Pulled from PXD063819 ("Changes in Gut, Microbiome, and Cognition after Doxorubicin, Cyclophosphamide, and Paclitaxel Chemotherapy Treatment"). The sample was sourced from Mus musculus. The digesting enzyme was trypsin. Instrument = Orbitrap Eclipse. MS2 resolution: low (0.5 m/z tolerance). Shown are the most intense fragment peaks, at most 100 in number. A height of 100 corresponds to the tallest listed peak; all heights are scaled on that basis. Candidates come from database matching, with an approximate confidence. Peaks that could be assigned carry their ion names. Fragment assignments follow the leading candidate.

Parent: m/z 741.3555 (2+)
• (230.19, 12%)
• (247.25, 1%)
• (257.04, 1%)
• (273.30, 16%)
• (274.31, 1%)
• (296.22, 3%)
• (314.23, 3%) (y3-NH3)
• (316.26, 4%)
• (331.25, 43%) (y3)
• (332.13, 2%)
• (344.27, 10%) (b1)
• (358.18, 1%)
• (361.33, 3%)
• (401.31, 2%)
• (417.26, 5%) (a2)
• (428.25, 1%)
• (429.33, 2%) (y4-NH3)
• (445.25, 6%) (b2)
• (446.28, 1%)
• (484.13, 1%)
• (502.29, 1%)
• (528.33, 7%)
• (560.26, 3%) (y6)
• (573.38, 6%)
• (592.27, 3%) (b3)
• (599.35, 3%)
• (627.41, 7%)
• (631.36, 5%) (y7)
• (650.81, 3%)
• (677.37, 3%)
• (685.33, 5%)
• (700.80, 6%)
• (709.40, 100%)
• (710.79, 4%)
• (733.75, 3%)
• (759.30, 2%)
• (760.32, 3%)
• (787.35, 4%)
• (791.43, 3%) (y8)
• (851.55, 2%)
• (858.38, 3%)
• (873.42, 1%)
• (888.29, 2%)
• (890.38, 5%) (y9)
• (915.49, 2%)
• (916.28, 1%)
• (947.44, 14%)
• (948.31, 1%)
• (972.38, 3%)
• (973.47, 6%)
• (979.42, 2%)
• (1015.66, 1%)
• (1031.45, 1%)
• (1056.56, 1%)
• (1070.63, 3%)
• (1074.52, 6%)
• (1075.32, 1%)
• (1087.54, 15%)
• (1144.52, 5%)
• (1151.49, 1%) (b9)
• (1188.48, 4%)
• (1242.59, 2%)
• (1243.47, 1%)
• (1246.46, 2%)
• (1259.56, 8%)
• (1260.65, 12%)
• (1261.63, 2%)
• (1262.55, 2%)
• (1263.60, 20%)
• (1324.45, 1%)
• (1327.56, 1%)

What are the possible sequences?
(tmt)-NTM(ox)VC(cam)AGGDGVR
Match confidence: confident, 99%